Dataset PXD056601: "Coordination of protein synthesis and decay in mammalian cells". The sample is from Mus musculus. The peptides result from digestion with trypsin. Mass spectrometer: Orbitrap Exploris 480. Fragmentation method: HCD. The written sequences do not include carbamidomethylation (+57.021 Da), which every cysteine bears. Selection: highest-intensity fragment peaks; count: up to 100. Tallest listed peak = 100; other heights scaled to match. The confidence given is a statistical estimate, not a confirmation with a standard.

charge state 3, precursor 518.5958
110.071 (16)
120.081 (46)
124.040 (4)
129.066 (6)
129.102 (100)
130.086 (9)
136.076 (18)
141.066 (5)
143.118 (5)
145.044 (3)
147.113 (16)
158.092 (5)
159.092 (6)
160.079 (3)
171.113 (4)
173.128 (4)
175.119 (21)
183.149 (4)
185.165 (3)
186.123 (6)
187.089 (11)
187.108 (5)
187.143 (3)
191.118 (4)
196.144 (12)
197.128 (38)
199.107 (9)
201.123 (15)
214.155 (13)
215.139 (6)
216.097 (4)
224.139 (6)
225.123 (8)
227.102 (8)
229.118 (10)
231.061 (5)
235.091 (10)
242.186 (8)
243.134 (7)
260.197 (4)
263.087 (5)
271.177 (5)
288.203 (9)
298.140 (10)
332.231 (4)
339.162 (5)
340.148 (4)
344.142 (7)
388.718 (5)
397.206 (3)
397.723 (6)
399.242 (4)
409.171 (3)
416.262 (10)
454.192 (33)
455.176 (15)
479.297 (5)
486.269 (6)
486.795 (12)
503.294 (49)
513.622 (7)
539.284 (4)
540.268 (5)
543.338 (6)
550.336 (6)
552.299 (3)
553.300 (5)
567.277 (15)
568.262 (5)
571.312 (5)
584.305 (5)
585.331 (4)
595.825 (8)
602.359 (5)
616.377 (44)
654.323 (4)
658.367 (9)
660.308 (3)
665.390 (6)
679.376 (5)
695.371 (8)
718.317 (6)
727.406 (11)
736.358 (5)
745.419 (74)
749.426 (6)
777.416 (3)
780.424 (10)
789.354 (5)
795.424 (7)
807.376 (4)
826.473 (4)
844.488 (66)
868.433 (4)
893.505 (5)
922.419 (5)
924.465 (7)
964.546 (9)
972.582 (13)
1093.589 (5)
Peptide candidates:
1. MMTPEALTEAFGKK	strong, 90%
Monoisotopic mass: 1552.7629 Da
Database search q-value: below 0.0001
Source protein: 5'-nucleotidase domain-containing protein 1 (Nt5dc1, Q8C5P5)
Location: 93-106
Observed mass: 1552.766 Da
Order not shown by the fragments: G12-K13
Annotated peaks: 120.081 imm(F) | 129.102 y1-H2O | 130.086 y1-NH3 | 147.113 y1 | 235.091 a2 | 263.087 b2 | 332.231 y3 | 479.297 y4 | 550.336 y5 | 595.825 y11(2+) | 679.376 y6 | 780.424 y7 | 893.505 y8 | 964.546 y9 | 1093.589 y10